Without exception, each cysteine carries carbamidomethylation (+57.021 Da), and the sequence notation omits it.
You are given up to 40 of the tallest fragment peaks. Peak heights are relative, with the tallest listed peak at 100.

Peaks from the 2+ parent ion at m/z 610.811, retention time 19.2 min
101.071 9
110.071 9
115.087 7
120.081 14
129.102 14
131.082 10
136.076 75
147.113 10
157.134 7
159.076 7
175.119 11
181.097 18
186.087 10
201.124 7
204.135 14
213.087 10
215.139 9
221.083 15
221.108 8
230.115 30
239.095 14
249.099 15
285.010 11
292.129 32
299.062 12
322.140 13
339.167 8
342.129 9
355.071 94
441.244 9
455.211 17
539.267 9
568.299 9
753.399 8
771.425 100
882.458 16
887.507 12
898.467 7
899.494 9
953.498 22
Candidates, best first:
- SAYQPEDLIGK [99%]
Modifications: none
Bonds covered: 5 of 10
Protein: Methionine--tRNA ligase (metG, Q9KT69)
Protein positions: 625-635
Species: Vibrio cholerae
Peaks accounted for: 101.071 = Q immonium; 129.102 = y(1)-H2O; 131.082 = a(2); 136.076 = Y immonium; 147.113 = y(1); 159.076 = b(2); 204.135 = y(2); 322.140 = b(3); 342.129 = int. PED; 441.244 = y(8)-H2O++; 455.211 = int. PEDL; 568.299 = int. PEDLI; 771.425 = y(7); 882.458 = y(8)-NH3

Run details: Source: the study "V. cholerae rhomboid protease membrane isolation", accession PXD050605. The specimen is from Vibrio cholerae O1 biovar El Tor str. N16961. Sample conditions: strain: N16961; material: membrane fraction; fraction: gel band 10. Protease: trypsin. What were the spectra measured on? Orbitrap Fusion Lumos.